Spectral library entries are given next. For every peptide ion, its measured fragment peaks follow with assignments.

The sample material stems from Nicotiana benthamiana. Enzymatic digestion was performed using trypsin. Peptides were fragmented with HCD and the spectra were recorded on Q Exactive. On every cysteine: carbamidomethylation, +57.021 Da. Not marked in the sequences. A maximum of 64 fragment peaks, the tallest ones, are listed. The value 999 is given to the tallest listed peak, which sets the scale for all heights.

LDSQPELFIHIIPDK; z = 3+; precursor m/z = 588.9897
157.133 106
159.091 167
162.091 61
169.097 73
175.118 165
183.113 220
185.055 78
185.164 150
187.071 60
199.108 99
200.138 58
201.123 999 a2
207.113 219
213.086 98
213.159 128
215.138 99
216.097 132
217.082 70
218.150 95
227.102 173
227.175 67
229.118 701 b2
235.108 113
244.165 334
251.102 66
263.138 394
272.174 138
279.097 56
300.166 62
315.168 93
333.180 67
340.187 82 internal PEL
342.203 101
355.160 57 internal QPE
359.193 444 y3
364.232 69 internal IHI
383.157 157
451.734 69
472.277 95 y4
506.285 100
519.294 191
619.368 172
642.854 339
643.357 359
648.336 311
661.375 241 y11^2
669.281 57
700.367 67
722.422 100 y6
732.448 83
737.392 118 internal PELFIH
769.393 59
794.447 88
808.413 75
808.915 88
834.413 488
835.403 215
850.483 122
947.490 230
963.569 172
982.577 79 y8
1095.654 66 y9
1321.738 121 y11
1322.759 85
Estimated confidence: 99%

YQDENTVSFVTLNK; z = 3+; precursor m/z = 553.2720
159.076 105
171.112 135
171.149 137
173.128 141
175.118 215
177.102 98
185.165 87
187.144 999
197.128 119
199.106 93
199.180 176
201.122 243
207.112 219
215.139 582
216.097 92
219.149 126
229.118 86
235.107 160
245.076 99
256.128 130
260.197 169
261.155 249 y2
292.129 135 b2
308.121 132
344.186 95
353.144 80
367.143 85
417.211 83
422.239 153
442.242 99
475.286 307 y4
522.791 108
531.308 88
531.797 92
534.971 134
536.972 106
549.301 97
555.327 88
560.279 92
574.360 208 y5
592.348 265
601.353 110
650.240 85 b5
686.417 271
691.411 162
715.450 86
721.430 117 y6
733.281 91 b6-H2O
751.289 159 b6
761.455 266
762.460 308
763.448 110
808.459 627 y7
832.493 102
838.406 89
842.484 102
843.481 209
844.485 431
861.507 153
873.479 152
878.437 114
891.494 468
907.504 178
958.573 182
Estimated confidence: 99%

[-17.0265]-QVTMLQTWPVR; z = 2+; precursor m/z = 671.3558
155.081 69
157.097 86
159.091 60 Imm-W
171.112 83
173.128 155 internal VT-CO
175.119 276 y1
185.128 61
186.123 207
197.128 166 internal PV
199.180 115
200.139 115
201.123 188 internal VT
212.102 62
214.118 160
215.139 140
228.134 111
229.118 140
240.096 60
242.149 142 internal LQ
252.110 104
258.107 96
260.196 81
276.120 64
286.140 109
294.145 73 b3-H2O
312.155 574 b3
325.189 93
343.159 82
349.186 194
354.213 82 y3-NH3
357.067 62
359.027 95
360.029 102
361.027 262
362.024 133
363.025 155
367.197 511
371.240 803 y3
415.201 79 a4
425.188 176 b4-H2O
443.194 453 b4
485.275 62
492.714 85
516.291 64
556.279 126 b5
557.321 358 y4
578.341 62
612.340 101
658.366 639 y5
661.835 97
711.356 66
758.439 441
767.373 73 b7-H2O
768.413 164 y6-H2O
769.402 88 y6-NH3
786.425 999 y6
829.480 233
855.488 153
899.506 544 y7
968.494 76
1030.549 117 y8
1042.583 126
1155.664 64
1284.727 73
Estimated confidence: 99%

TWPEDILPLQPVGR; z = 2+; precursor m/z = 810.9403
159.091 15 Imm-W
173.127 13
187.087 57
199.107 52 internal PE-CO
201.123 11 internal DI-CO
227.103 93 internal PE
229.118 11 internal DI
232.141 18 y2
260.139 196 a2
288.134 125 b2
339.203 12 internal PLQ
342.129 283 internal PED
383.732 12 y7^2
427.219 123
428.264 125 y4
455.213 253 internal PEDI
540.303 109
550.288 12
556.323 29 y5
568.298 138 internal PEDIL
611.247 12 b5-H2O
667.377 103 y12^2
669.413 22
714.349 11 a6
724.331 20 b6-H2O
742.341 13 b6
749.437 17 y7-NH3
760.421 11 y13^2
766.457 999 y7
837.410 17 b7-H2O
879.540 295 y8
906.489 20
992.625 89 y9
1102.604 15
1107.651 155 y10
1236.696 74 y11
1333.747 415 y12
Estimated confidence: 99%

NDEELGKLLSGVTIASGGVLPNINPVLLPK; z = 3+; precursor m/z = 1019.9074
175.118 54
183.148 73
207.187 58
212.103 72 internal PN
215.138 72 internal TI
228.134 54 internal NI
229.118 71
230.077 61 b2
243.133 57 internal EL
244.165 251 y2
310.214 52 internal VLP
325.186 65 internal LPN
326.175 62
339.166 80
357.249 116 y3
439.230 67 internal PNIN
485.273 58
488.163 91 b4
511.294 63
538.236 57
552.845 169 y10^2
594.363 116
601.249 68 b5
609.386 108 y11^2
666.454 130 y6
668.340 162
669.849 312 b13-H2O^2
678.857 149 b13^2
716.862 448
726.397 199 b14-H2O^2
748.434 81
771.428 55
825.475 77
858.434 60
861.520 225
871.461 85 b18^2
925.478 53
941.403 60
1007.632 71 y9
1012.540 183 b9
1070.529 86
1100.578 75
1104.675 999 y10
1138.572 63 b11-H2O
1217.760 318 y11
1227.677 72
1238.635 182 b12-NH3
1255.652 132 b12
1338.698 111 b13-H2O
1339.682 93 b13-NH3
1356.712 98 b13
1357.706 107 b13+i
1374.854 87
1430.876 78 y14
1431.869 106 y14+i
1432.714 373
1469.774 110 b14
1517.906 85 y15
1518.929 82
1541.831 69
1588.926 80 y16
1642.842 163
1840.987 108 b19
1953.999 100
Estimated confidence: 99%